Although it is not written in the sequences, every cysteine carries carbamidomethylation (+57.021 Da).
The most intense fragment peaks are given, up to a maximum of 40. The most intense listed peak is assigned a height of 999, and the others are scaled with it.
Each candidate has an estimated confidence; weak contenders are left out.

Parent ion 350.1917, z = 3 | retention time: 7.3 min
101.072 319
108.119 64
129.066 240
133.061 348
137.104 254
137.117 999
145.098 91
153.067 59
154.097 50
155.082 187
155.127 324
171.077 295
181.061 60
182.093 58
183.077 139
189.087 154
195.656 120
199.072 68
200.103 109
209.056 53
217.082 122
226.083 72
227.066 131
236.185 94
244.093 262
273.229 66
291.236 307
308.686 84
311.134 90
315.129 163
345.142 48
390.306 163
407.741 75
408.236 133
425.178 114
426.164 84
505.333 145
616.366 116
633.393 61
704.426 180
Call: TDQAQDVK[+8.0142]K[+8.0142]
Conf.: 99%
Close rivals: none close
Chemical formula: C30[13C]12H73N9[15N]4O17 | Theoretical neutral mass: 1047.5531 Da | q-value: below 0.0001 | Species: Homo sapiens | Precursor neutral mass: 1047.553 Da
Labelled peaks: 101.07 = imm(Q), 137.12 = y1-H2O, 155.13 = y1, 189.09 = a2, 195.66 = y3++, 199.07 = b2-H2O, 217.08 = b2, 291.24 = y2, 308.69 = y5-NH3++, 315.13 = internal DQA, 345.14 = b3, 390.31 = y3, 407.74 = y7-H2O++, 408.24 = y7-NH3++, 505.33 = y4, 616.37 = y5-NH3, 633.39 = y5, 704.43 = y6

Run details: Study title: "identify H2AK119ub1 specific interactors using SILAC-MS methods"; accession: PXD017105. Sample from Homo sapiens. Sample details: strain: HEK293T; material: nuclear extract pull-down; extract: mononucleosome pull-down, in-gel digest; bait: H2AK119ub1 mononucleosome and unmodified H2A mononucleosome mixed. The protein sample was treated with trypsin for digestion. Setup: Q Exactive, HCD.